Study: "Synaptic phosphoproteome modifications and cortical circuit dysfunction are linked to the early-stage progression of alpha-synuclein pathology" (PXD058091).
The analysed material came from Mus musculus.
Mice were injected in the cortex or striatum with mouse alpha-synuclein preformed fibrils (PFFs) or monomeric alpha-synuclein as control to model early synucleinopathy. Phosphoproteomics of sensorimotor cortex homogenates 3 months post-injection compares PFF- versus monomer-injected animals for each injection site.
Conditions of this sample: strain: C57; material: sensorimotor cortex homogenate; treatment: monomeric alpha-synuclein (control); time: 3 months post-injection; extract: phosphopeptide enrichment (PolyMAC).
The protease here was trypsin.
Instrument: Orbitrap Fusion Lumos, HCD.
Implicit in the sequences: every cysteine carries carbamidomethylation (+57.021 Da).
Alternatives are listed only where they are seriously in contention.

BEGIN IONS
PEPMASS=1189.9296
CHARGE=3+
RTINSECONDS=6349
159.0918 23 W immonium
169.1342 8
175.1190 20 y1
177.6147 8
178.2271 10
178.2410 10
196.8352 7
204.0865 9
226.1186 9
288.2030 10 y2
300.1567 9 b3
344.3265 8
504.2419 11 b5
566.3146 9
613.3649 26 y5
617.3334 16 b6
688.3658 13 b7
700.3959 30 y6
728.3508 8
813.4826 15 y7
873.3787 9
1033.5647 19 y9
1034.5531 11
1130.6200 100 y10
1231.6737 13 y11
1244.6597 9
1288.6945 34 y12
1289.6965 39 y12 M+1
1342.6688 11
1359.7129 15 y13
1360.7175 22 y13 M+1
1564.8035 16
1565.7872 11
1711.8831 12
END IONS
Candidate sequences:
- LADFGLAIEVEGEQQAWFGFAGTPGYLSPEVLR (0.90)
Formula: C166H243N39O49; Calculated mass: 3566.7722 Da; Error: -1.5 ppm; Intensity explained: 72%; Cleavages seen: 14 of 32; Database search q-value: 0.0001; From protein: Calcium/calmodulin-dependent protein kinase type II subunit alpha (Camk2a, P11798); Order not fixed by the main ion series: L1-D3, F4-G5, I8-F20, G25-Y26, P29-V31